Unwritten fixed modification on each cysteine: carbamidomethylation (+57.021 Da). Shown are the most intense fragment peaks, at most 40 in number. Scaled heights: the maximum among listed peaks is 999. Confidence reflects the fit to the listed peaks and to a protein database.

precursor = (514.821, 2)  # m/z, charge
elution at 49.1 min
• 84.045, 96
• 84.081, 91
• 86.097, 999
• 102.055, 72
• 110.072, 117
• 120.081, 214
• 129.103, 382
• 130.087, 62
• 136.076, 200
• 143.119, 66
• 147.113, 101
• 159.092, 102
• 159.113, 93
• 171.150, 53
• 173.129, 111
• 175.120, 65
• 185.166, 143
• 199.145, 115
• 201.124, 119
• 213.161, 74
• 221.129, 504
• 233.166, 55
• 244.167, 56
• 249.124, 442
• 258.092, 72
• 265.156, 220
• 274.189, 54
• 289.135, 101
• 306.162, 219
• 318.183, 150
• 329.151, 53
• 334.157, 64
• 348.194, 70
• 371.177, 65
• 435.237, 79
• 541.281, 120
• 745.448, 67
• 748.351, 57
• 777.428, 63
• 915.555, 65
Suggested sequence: IGIDGVILTK
Confidence in the match: 0.90
Formula: C47H85N11O14
Theoretical neutral mass: 1027.6277 Da
Cleavages seen: 3 of 9
Observed mass: 1027.627 Da
Annotation: 84.081 K-NH3 immonium, 86.097 L/I immonium, 129.103 y1-H2O, 130.087 y1-NH3, 143.119 a2, 147.113 y1, 745.448 y7, 915.555 y9

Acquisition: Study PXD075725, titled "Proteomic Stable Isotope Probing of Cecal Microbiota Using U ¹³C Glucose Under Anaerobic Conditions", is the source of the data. Sample conditions: organism: mouse cecal microbiota; treatment: 100% U-13C glucose labelling; medium: deoxygenated M9 medium with 0.3 g/L sodium thioglycolate; setting: anaerobic incubation. Digest: trypsin. Acquired on Orbitrap Fusion Lumos with HCD.